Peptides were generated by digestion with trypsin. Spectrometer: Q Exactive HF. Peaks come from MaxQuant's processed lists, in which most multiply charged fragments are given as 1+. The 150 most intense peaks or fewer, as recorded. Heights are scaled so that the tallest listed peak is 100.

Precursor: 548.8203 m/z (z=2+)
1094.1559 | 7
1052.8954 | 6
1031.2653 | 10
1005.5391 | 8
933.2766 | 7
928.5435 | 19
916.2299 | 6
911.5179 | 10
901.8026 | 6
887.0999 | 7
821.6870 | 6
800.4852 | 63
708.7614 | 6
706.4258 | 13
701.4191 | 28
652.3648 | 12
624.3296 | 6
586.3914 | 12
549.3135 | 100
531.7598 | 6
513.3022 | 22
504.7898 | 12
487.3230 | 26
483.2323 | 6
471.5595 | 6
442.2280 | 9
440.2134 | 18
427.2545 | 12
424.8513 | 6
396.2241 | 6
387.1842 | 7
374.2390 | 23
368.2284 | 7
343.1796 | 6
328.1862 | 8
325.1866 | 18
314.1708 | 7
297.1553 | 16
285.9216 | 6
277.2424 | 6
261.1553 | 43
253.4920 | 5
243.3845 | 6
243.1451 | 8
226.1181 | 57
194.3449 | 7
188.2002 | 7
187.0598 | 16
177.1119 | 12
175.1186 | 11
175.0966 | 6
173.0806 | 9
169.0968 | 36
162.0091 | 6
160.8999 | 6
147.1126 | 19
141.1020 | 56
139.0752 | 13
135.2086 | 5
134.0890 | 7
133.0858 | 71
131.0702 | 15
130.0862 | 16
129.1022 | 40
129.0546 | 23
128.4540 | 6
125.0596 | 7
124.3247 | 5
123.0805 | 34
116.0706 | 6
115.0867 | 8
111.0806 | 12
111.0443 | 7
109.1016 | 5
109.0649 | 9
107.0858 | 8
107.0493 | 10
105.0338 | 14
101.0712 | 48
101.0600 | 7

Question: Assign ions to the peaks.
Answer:
  147.1126 y1
  261.1553 y2
  374.2390 y3
  487.3230 y4
  586.3914 y5
  701.4191 y6
  800.4852 y7
  928.5435 y8
  513.3022 y9++
  169.0968 b2
  297.1553 b3
  396.2241 b4
  129.1022 y1-H2O
  130.0862 y1-NH3
  243.1451 y2-H2O
  911.5179 y8-NH3
  504.7898 y9-NH3++
  141.1020 a2
  368.2284 a4
  314.1708 int(VDV)
  325.1866 int(PQV)
  328.1862 int(DVL)
  427.2545 int(VDVL)
  440.2134 int(PQVD)
  442.2280 int(QVDV)
  652.3648 int(PQVDVL)
  101.0712 Imm-Q

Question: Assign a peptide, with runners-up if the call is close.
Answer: APQVDVLINK 0.99

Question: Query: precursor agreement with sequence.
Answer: The theoretical value, m/z 548.8217, yields a relative error of -2.5 ppm.

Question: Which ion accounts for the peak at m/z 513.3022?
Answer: m/z 513.3022 = y9++; the last 9 residues (PQVDVLINK), charge 2+.